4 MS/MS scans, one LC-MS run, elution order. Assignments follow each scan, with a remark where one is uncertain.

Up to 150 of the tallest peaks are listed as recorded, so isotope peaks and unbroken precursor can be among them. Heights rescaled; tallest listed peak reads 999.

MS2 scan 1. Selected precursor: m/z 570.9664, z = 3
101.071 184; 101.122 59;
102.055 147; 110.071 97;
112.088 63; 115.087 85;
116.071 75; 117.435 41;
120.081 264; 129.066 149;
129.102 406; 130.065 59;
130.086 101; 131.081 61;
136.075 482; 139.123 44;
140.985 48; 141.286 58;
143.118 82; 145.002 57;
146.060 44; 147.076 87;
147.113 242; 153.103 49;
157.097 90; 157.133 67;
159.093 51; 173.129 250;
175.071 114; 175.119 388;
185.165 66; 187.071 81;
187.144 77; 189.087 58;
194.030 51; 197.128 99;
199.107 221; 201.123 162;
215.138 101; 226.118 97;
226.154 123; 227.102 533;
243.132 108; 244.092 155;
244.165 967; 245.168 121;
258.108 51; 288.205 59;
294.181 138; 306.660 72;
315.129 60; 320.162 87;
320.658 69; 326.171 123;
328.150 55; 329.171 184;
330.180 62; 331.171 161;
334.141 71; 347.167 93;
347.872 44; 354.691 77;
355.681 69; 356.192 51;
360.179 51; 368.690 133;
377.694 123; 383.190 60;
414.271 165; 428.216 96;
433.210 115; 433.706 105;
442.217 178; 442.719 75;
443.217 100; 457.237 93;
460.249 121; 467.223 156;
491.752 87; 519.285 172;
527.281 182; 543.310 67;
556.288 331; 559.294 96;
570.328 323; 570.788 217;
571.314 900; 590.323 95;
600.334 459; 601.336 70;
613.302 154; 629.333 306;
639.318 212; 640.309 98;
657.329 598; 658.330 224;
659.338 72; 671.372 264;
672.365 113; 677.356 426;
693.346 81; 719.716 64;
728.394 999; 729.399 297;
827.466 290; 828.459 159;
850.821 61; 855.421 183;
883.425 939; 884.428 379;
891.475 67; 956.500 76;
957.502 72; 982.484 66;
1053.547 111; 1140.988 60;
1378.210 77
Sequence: unidentified
A peptide near this m/z would explain some peaks: SSRPQTPEVGAGEGLPK (3+, m/z 570.63): y1 147.113, b2 175.071, y2 244.165, b3 331.171, y4 414.271, y5 543.310, b5 556.288, y6 600.334, b6 657.329, y7 671.372, y8 728.394, y9 827.466, b8 883.425, y10 956.500

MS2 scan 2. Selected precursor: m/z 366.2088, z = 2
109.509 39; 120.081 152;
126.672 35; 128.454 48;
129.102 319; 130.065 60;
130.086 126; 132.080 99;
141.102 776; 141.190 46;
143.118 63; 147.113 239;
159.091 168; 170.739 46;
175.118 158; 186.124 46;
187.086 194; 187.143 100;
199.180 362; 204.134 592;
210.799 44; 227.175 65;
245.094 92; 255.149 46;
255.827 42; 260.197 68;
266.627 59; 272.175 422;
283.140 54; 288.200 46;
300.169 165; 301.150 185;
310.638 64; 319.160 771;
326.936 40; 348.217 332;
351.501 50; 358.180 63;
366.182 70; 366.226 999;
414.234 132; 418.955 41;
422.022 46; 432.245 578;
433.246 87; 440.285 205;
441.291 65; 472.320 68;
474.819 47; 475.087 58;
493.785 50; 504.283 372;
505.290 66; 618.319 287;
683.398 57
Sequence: unknown

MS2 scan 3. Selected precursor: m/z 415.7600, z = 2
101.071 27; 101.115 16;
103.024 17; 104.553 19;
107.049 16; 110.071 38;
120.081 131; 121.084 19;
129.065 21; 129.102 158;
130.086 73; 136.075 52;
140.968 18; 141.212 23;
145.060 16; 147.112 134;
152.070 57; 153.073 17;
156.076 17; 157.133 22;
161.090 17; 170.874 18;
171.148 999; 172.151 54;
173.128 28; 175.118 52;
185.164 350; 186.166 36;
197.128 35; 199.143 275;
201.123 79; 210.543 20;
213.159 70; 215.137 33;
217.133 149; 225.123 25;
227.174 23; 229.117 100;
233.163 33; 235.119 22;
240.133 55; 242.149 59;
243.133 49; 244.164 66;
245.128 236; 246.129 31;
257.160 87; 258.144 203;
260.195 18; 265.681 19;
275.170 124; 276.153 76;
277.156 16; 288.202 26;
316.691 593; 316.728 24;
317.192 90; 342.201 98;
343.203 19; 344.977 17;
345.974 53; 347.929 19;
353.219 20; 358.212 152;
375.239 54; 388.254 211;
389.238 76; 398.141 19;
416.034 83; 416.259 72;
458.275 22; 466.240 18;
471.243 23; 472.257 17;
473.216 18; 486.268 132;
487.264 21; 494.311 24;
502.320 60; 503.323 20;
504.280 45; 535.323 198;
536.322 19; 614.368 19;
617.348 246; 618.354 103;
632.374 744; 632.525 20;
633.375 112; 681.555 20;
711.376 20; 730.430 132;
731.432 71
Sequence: VVPFLQK - 0.90
Fragment assignments: [(101.071, "Q immonium"), (120.081, "F immonium"), (121.084, "F immonium M+1"), (129.102, "y1-H2O"), (130.086, "y1-NH3"), (147.112, "y1"), (171.148, "a2"), (172.151, "a2 M+1"), (197.128, "int. VP"), (199.143, "b2"), (217.133, "int. PF-CO"), (242.149, "int. LQ"), (245.128, "int. PF"), (246.129, "int. PF M+1"), (257.160, "y2-H2O"), (258.144, "y2-NH3"), (275.170, "y2"), (316.691, "y5++"), (317.192, "y5++ M+1"), (358.212, "int. PFL"), (388.254, "y3"), (486.268, "int. PFLQ"), (535.323, "y4"), (536.322, "y4 M+1"), (632.374, "y5"), (633.375, "y5 M+1")]

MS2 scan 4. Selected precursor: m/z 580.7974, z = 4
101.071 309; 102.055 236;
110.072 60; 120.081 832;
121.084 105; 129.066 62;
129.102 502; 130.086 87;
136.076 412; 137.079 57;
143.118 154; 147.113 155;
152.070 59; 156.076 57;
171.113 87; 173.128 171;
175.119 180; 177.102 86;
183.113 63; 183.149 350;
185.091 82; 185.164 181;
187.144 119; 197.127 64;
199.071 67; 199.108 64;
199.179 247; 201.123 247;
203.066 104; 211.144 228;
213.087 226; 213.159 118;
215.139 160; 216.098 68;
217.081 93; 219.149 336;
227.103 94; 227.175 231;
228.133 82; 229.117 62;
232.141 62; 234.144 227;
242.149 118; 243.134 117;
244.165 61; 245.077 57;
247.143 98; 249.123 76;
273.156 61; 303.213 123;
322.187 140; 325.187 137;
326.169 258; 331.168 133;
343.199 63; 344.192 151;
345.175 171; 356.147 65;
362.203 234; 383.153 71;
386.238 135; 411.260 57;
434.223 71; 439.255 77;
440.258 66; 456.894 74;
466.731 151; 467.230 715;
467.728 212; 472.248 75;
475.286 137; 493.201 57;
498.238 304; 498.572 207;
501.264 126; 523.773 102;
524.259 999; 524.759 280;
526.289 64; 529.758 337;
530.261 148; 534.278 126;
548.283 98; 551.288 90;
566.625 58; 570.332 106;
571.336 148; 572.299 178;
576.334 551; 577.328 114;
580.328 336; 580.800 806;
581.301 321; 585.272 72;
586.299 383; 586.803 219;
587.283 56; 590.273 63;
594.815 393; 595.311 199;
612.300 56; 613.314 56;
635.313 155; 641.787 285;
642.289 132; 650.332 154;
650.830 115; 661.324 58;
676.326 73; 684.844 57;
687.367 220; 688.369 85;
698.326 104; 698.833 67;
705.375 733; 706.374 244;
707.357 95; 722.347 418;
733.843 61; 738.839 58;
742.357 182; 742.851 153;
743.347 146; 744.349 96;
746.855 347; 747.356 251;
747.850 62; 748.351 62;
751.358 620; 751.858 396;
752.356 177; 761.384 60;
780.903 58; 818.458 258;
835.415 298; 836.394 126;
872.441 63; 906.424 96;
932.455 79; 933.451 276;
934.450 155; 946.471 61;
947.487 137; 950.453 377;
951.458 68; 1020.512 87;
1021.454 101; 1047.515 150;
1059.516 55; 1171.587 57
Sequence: none found

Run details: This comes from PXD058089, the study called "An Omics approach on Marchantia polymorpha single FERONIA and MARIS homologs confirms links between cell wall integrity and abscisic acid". Organism(s): Marchantia polymorpha. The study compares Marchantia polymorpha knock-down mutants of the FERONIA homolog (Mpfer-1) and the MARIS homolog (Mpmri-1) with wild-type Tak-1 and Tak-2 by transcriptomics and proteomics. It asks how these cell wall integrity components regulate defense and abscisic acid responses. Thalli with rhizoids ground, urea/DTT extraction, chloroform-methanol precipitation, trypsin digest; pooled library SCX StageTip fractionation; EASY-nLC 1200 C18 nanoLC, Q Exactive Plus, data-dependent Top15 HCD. Proteolysis was carried out with trypsin. Peptides were fragmented with HCD and the spectra were recorded on Q Exactive Plus.